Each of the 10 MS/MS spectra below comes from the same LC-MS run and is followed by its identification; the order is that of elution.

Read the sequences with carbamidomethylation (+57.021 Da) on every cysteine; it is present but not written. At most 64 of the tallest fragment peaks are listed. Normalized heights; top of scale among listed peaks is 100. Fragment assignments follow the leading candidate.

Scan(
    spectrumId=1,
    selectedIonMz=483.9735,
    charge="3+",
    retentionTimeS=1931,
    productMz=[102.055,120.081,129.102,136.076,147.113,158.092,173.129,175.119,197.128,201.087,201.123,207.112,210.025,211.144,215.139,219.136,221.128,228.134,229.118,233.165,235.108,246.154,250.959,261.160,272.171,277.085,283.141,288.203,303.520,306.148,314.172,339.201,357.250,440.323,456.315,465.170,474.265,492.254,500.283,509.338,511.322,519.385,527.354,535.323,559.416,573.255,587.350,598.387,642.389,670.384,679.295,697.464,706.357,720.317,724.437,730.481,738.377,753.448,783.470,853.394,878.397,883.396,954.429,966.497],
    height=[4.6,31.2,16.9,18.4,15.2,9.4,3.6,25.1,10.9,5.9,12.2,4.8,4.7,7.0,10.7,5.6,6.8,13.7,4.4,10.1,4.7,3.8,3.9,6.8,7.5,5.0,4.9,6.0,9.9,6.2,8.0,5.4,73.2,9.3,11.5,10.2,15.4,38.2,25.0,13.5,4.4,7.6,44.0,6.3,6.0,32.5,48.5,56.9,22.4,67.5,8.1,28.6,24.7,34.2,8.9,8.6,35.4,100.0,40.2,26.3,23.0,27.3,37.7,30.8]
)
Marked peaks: 147.113 = y_1, 357.250 = y_3, 456.315 = y_4, 598.387 = y_6, 697.464 = y_7, 440.323 = b_4, 527.354 = b_5, 753.448 = b_7, 129.102 = y_1-H2O, 211.144 = b_2-NH3, 509.338 = b_5-H2O, 587.350 = b_12-NH3^2, 339.201 = internal AAVP, 102.055 = imm(E)
Candidate: KVLVSPEVAAVPLK
Match probability: 99%
Molecular formula: C68H120N16O18; Bonds covered: 7 of 13
Likely interfering peptide: RLTEVAPVIEAVR (3+, m/z 484.96): 175.119 = y_1, 474.265 = y_4, 500.283 = b_4, 670.384 = b_6, 783.470 = y_7

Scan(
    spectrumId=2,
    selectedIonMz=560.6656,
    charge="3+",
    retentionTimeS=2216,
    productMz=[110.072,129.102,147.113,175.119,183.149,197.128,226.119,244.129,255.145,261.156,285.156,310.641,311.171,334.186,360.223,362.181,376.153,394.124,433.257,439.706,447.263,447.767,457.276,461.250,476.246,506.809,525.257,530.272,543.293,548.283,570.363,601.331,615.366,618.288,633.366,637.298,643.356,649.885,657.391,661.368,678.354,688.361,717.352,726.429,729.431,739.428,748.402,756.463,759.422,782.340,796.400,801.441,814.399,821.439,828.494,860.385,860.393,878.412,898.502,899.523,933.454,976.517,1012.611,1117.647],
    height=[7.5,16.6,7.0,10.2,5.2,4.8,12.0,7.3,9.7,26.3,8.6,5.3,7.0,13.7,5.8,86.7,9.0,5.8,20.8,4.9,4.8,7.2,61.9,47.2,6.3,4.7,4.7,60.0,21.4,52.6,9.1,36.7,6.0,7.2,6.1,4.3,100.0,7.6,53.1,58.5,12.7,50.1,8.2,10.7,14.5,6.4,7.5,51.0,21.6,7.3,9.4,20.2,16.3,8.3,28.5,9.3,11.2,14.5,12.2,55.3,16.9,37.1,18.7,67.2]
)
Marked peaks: 175.119 = y_1, 601.331 = y_5, 729.431 = y_6, 828.494 = y_7, 899.523 = y_8, 1012.611 = y_9, 506.809 = y_9^2, 285.156 = b_3, 244.129 = y_4-NH3^2, 129.102 = a_2
Candidate: GVQVGQVLAVKPSLER
Match probability: 90%
Molecular formula: C74H130N22O22; Bonds covered: 7 of 15

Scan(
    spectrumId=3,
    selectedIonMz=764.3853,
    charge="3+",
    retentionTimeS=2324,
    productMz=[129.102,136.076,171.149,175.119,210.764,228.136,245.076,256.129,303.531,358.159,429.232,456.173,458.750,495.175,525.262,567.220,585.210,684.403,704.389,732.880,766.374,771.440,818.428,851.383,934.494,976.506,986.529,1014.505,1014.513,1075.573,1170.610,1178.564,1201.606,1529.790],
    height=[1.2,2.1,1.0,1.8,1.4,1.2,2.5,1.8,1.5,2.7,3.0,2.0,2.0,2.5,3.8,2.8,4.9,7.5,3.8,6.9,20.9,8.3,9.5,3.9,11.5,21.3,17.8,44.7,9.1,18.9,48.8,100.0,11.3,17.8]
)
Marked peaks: 1014.513 = y_9, 684.403 = b_6, 771.440 = b_7, 934.494 = b_8, 1178.564 = b_10, 129.102 = y_1-H2O, 458.750 = b_8-H2O^2, 429.232 = internal VTID, 456.173 = internal PEND, 495.175 = internal DSYE, 136.076 = imm(Y)
Candidate: RVVTIDSYEDVPENDEVALK
Match probability: 90%
Molecular formula: C99H159N25O37; Bonds covered: 5 of 19

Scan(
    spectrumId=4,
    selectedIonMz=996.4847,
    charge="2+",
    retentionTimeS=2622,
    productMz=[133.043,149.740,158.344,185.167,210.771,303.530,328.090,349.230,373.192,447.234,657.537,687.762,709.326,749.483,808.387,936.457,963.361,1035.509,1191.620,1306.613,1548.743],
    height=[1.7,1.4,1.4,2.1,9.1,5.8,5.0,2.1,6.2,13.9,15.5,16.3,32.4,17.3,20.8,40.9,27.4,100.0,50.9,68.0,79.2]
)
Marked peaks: 447.234 = y_4, 709.326 = y_6, 808.387 = y_7, 936.457 = y_8, 1035.509 = y_9, 1191.620 = y_11, 1306.613 = y_12, 1548.743 = y_15, 373.192 = b_3, 185.167 = a_2, 133.043 = imm(C(cam))
Candidate: LVCAGGQDGVVQVFDANSR
Match probability: 99%
Molecular formula: C83H134N26O29S; Bonds covered: 9 of 18

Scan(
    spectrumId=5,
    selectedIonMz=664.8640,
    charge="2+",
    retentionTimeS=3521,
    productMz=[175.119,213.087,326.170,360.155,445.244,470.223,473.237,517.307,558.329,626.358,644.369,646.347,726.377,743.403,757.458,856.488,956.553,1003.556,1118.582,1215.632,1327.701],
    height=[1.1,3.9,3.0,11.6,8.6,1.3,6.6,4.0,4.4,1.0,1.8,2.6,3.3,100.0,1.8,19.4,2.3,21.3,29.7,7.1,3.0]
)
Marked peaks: 175.119 = y_1, 517.307 = y_5, 646.347 = y_6, 743.403 = y_7, 856.488 = y_8, 1003.556 = y_9, 1118.582 = y_10, 1215.632 = y_11, 326.170 = b_3, 473.237 = b_4, 726.377 = y_7-NH3, 445.244 = a_4, 213.087 = internal PD, 360.155 = internal PDF, 470.223 = internal PETAA
Candidate: LPDFLPETAAVR
Match probability: 99%
Molecular formula: C61H97N15O18; Bonds covered: 8 of 11

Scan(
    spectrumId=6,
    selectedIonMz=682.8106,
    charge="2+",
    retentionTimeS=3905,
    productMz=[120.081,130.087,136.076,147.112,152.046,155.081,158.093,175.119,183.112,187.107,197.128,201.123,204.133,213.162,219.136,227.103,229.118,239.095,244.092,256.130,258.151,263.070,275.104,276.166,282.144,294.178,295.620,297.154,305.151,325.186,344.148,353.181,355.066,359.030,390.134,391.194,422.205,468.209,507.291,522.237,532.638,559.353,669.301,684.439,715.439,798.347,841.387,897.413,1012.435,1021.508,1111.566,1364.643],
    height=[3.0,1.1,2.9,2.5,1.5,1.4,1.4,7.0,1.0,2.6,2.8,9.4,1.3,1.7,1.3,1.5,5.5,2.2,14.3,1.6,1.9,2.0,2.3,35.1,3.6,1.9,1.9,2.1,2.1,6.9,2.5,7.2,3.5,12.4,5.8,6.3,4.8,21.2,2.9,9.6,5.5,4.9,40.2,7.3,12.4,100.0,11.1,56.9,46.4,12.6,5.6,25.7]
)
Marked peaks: 175.119 = y_1, 276.166 = y_2, 391.194 = y_3, 522.237 = y_4, 669.301 = y_5, 798.347 = y_6, 897.413 = y_7, 1012.435 = y_8, 282.144 = b_3, 353.181 = b_4, 468.209 = b_5, 158.093 = y_1-NH3, 197.128 = a_2, 325.186 = a_4, 201.123 = internal VE-CO, 229.118 = internal VE, 244.092 = internal GAD, 344.148 = internal DVE, 120.081 = imm(F)
Candidate: (-17.03)-QLGADVEFMDTR
Match probability: 99%
Molecular formula: C58H89N15O21S; Bonds covered: 9 of 11

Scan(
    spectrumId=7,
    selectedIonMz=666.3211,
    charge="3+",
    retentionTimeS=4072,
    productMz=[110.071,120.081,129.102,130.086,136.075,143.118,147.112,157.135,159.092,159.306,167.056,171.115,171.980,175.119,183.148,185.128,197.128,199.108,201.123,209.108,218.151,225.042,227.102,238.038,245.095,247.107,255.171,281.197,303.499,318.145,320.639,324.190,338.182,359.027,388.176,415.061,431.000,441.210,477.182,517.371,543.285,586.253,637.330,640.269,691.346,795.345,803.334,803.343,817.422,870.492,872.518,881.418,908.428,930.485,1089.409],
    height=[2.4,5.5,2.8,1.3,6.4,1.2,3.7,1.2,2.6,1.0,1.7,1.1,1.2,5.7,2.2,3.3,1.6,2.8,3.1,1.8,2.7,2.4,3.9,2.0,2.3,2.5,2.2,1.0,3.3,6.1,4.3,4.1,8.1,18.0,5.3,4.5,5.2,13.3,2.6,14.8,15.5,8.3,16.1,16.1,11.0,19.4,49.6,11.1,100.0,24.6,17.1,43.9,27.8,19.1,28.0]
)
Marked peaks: 175.119 = y_1, 338.182 = y_2, 637.330 = y_5, 881.418 = y_7, 441.210 = y_7^2, 201.123 = b_2, 817.422 = y_7-CH4SO, 110.071 = imm(H), 120.081 = imm(F), 136.075 = imm(Y)
Candidate: SIPEFEHYLPM(+15.99)GLEYR
Match probability: 90%
Molecular formula: C92H133N21O27S; Bonds covered: 5 of 15

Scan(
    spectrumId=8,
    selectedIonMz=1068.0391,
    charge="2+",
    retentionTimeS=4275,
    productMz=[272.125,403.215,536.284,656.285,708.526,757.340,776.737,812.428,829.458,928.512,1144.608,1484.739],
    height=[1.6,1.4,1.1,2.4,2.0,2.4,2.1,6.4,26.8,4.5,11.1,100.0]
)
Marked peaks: 536.284 = y_4, 829.458 = y_7, 928.512 = y_8, 1144.608 = y_10, 1484.739 = y_14, 403.215 = b_4, 812.428 = y_7-NH3, 272.125 = b_3-H2O
Candidate: TSTIFTPGGESEVPPVFVDR
Match probability: 90%
Molecular formula: C96H147N23O32; Bonds covered: 6 of 19

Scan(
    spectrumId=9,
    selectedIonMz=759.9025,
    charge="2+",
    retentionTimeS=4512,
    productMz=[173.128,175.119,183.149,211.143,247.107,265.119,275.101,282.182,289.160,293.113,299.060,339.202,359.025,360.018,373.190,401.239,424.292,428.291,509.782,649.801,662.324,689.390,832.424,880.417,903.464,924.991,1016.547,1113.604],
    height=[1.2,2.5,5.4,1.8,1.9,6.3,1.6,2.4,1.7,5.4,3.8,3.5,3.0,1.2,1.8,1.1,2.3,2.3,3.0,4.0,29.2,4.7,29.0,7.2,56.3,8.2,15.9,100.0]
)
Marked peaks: 175.119 = y_1, 289.160 = y_2, 662.324 = y_5, 832.424 = y_7, 903.464 = y_8, 1016.547 = y_9, 1113.604 = y_10, 293.113 = b_2, 275.101 = b_2-H2O, 265.119 = a_2, 183.149 = internal LP-CO, 211.143 = internal LP, 282.182 = internal PIA, 339.202 = internal PIAG
Candidate: EYLPIAGLPEFNR
Match probability: 99%
Molecular formula: C71H107N17O20; Bonds covered: 8 of 12

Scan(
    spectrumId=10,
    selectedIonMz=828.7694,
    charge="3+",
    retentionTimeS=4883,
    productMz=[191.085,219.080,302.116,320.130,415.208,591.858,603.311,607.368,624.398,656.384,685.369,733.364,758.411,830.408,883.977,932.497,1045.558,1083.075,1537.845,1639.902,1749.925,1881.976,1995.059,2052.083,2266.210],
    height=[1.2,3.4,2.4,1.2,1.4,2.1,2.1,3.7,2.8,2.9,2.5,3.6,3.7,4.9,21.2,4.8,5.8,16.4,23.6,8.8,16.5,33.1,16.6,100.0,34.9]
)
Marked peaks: 624.398 = y_5, 591.858 = y_11^2, 656.384 = y_12^2, 1537.845 = y_14, 883.977 = y_16^2, 1881.976 = y_17, 1995.059 = y_18, 2052.083 = y_19, 1083.075 = y_20^2, 2266.210 = y_21, 219.080 = b_2, 320.130 = b_3, 603.311 = b_6, 607.368 = y_5-NH3, 1749.925 = y_16-NH3, 932.497 = y_17-H2O^2, 302.116 = b_3-H2O, 191.085 = a_2
Candidate: M(+15.99)ATLGLDQTPEEFVAGLAPPVRR
Match probability: 90%
Molecular formula: C109H178N30O34S; Bonds covered: 10 of 22

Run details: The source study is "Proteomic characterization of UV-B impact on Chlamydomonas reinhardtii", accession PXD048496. organism=Chlamydomonas reinhardtii. Conditions of this sample: material: cells, membrane-enriched pellet; treatment: control (UV-B blocked); time: 16 h; medium: High Salt Medium. The peptides result from digestion with trypsin. The data come from Q Exactive HF.